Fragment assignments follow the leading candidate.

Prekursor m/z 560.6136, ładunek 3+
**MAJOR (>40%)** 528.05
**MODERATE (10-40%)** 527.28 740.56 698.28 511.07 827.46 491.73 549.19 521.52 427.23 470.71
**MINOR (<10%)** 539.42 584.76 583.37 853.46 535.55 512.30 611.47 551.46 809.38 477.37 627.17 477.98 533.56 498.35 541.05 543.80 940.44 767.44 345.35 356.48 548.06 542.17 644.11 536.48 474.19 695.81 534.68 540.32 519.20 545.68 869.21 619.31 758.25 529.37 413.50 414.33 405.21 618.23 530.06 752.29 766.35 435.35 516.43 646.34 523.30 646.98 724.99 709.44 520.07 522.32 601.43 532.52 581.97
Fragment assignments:
345.35,y3
427.23,b7++
470.71,y8++
491.73,b8++
498.35,b4
528.05,parent-H3PO4+++
549.19,b9++
583.37,y5
584.76,b10++
611.47,b5
698.28,y6
740.56,b6
767.44,b13++
827.46,y7
853.46,b7
940.44,y8
Leading candidate: LREVIEIEDAS(+79.97)PTK
Probability: 98%
PTMs: phosphorylation on S11 | Matched intensity: 53% | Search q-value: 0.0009 | Taxon: Mus musculus

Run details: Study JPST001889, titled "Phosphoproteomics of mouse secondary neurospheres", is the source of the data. Organism(s): Mus musculus. Experimental condition: material: secondary neurospheres (neural stem cells). Peptides were generated by digestion with trypsin. Acquisition instrument: LTQ Orbitrap. Low-resolution MS/MS; allow 0.5 m/z on fragment masses.